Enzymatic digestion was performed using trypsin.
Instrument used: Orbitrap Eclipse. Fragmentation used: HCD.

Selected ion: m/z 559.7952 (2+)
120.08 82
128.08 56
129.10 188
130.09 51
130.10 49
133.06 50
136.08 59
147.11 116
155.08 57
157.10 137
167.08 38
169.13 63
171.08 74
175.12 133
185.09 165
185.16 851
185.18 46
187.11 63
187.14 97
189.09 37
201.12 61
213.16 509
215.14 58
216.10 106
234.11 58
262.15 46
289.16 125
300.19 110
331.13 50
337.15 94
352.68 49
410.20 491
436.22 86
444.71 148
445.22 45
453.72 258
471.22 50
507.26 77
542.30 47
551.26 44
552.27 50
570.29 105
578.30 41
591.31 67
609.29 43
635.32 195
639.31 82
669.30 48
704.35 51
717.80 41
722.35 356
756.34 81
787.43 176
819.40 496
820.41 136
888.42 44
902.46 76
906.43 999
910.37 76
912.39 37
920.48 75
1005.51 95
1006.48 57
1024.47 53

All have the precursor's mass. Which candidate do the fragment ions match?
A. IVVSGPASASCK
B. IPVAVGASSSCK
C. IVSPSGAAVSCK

C: IVSPSGAAVSCK. Ion types: b and y; matched: 6 for A, 3 for B and 14 for C.

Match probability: 0.99
Peak assignments: {"906.43": "y10", "185.16": "a2", "213.16": "b2", "819.40": "y9", "410.20": "y9(2+)", "722.35": "y8", "453.72": "y10(2+)", "635.32": "y7", "129.10": "y1-H2O", "185.09": "SP internal", "444.71": "y10-H2O(2+)", "157.10": "SP-CO internal", "147.11": "y1", "300.19": "b3", "216.10": "SGA internal", "1005.51": "y11", "337.15": "y3", "436.22": "y4", "507.26": "y5", "187.11": "VS internal", "130.09": "y1-NH3", "352.68": "y8-H2O(2+)", "888.42": "y10-H2O", "578.30": "y6", "167.08": "SP-H2O internal"}